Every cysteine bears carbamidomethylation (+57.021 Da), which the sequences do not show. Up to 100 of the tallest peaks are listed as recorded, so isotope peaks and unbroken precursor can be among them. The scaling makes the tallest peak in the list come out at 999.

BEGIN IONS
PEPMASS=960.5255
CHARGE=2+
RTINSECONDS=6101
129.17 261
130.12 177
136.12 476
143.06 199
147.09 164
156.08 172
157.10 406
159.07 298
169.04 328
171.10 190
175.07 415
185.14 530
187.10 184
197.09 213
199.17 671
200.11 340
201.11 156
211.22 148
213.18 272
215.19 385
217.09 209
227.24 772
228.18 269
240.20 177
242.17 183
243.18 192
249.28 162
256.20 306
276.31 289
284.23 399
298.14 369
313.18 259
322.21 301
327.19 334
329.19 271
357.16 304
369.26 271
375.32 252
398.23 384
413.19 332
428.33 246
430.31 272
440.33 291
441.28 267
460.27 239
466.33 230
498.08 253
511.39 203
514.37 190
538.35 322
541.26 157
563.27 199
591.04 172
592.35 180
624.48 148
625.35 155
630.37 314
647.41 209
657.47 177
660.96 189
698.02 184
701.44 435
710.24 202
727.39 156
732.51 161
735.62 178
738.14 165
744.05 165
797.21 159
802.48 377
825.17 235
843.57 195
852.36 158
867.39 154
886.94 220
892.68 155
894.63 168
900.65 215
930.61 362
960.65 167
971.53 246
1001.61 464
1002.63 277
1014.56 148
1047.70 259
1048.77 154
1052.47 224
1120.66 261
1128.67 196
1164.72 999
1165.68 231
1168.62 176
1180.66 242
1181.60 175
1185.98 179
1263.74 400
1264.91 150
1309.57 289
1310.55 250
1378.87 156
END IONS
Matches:
  LLVDTDVYAQTAAVLATR | 99%
Modified residues: none | Calculated mass: 1919.0364 Da | Error: +0.0 ppm | Backbone bonds with an ion: 13 of 17 | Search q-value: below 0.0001 | Taxon: Mycolicibacterium smegmatis | Measured neutral mass: 1919.036 Da
Annotated peaks: 136.12 (imm Y); 157.10 (y1-H2O+); 175.07 (y1+); 199.17 (a2+); 227.24 (b2+); 276.31 (y2+); 298.14 (a3+); 329.19 (y3-H2O+); 441.28 (b4+); 460.27 (y4+); 514.37 (a5+); 630.37 (y6+); 657.47 (b6+); 701.44 (y7+); 802.48 (y8+); 930.61 (y9+); 1001.61 (y10+); 1002.63 (y10+ isotope); 1164.72 (y11+); 1165.68 (y11+ isotope); 1263.74 (y12+); 1264.91 (y12+ isotope); 1378.87 (y13+)

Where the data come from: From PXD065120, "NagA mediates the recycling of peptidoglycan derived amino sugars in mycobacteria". Derived from Mycolicibacterium smegmatis. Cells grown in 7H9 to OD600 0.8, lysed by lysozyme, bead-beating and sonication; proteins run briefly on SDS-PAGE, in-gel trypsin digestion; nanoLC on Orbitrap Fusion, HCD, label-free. Conditions of this sample: material: whole cells; medium: Middlebrook 7H9; time: mid-exponential phase (OD600 0.8); genotype: wild type. Protease used: trypsin. Which instrument? Orbitrap Fusion. Low-resolution MS/MS; allow 0.5 m/z on fragment masses.